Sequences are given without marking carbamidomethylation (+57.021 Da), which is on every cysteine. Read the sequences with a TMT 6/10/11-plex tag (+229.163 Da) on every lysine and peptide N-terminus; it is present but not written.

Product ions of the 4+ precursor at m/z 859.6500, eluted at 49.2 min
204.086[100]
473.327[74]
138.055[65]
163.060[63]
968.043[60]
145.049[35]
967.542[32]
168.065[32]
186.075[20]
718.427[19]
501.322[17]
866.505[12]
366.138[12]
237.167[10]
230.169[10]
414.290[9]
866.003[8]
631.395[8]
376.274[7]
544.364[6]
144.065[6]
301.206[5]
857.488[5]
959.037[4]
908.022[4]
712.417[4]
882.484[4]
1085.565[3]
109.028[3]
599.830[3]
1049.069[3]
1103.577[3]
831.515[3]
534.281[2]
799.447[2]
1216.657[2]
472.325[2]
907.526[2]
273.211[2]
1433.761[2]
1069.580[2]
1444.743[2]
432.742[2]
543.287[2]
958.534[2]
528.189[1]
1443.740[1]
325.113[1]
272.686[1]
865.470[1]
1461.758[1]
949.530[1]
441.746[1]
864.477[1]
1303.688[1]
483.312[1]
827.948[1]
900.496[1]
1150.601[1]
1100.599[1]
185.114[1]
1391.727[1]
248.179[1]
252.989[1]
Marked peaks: 138.055 is oxonium HexNAc fragment, 144.065 is oxonium HexNAc fragment, 168.065 is oxonium HexNAc-2H2O, 186.075 is oxonium HexNAc-H2O, 204.086 is oxonium HexNAc, 230.169 is tag ion, 237.167 is y2++, 272.686 is y3++, 273.211 is a1+, 301.206 is b1+, 366.138 is oxonium HexHexNAc, 376.274 is y1+, 414.290 is b2+, 473.327 is y2+, 483.312 is b3-H2O+, 501.322 is b3+, 528.189 is oxonium Hex2HexNAc, 544.364 is y3+, 631.395 is y4+, 712.417 is b5+, 718.427 is y5+, 799.447 is b6+, 831.515 is y6+, 866.003 is Y0++, 866.505 is Y0++ iso1, 882.484 is b7-H2O+, 900.496 is b7+, 967.542 is Y1++, 968.043 is Y1++ iso1
What it could be:
- ALSPN[Glycan:HexNAc2Hex8]STISSAPK selected as M+2 | 90%
Calculated mass: 3432.5793 Da | Explained intensity: 77% | Cleavages seen: 11 of 12 | Neutral mass: 3434.571 Da (M+2 peak) | Residues whose order the peaks leave open: P4-N5

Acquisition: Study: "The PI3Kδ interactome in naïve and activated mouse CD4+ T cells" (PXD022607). The sample comes from Mus musculus. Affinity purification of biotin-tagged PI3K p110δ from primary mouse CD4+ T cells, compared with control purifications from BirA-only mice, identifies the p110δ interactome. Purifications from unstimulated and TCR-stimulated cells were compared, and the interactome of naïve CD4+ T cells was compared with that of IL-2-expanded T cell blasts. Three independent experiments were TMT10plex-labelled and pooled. Peptides were generated by digestion with trypsin. MS/MS on Q Exactive Plus, fragmentation by HCD.